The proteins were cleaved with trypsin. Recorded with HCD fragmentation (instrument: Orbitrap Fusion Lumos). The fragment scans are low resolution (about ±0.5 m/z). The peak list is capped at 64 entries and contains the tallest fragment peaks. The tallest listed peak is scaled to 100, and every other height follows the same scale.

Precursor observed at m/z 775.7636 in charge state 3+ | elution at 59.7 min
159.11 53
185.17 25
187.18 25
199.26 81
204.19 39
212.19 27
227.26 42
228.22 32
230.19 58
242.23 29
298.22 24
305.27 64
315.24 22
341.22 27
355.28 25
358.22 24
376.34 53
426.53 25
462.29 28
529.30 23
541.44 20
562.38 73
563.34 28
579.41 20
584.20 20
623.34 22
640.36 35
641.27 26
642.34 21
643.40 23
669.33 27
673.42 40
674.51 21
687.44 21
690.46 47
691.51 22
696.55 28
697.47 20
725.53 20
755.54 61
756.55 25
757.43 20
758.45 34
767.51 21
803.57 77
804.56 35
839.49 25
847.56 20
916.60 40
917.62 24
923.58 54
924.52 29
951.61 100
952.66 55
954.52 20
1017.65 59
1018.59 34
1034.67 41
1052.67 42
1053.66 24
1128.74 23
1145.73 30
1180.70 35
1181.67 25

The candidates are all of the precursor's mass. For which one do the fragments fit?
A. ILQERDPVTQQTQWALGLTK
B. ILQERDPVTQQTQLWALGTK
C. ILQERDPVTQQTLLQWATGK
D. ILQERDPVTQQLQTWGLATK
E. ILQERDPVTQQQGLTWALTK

It is C, ILQERDPVTQQTLLQWATGK. Count of matched b and y ions: 13 for A, 14 for B, 18 for C, 11 for D and 12 for E.

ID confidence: 99%
Peaks accounted for: imm W 159.11 | y2-NH3 187.18 | a2 199.26 | y2 204.19 | b2 227.26 | y3 305.27 | b3 355.28 | y4-H2O 358.22 | y4 376.34 | y5 562.38 | y5 M+1 563.34 | b5-NH3 623.34 | b5 640.36 | y6-NH3 673.42 | y6-NH3 M+1 674.51 | y6 690.46 | y6 M+1 691.51 | b12-H2O(2+) 696.55 | b6 755.54 | b6 M+1 756.55 | y7 803.57 | y7 M+1 804.56 | y8 916.60 | y8 M+1 917.62 | b8 951.61 | b8 M+1 952.66 | y9 1017.65 | y9 M+1 1018.59 | b9-H2O 1034.67 | b9 1052.67 | b9 M+1 1053.66 | y10 1145.73 | b10 1180.70 | b10 M+1 1181.67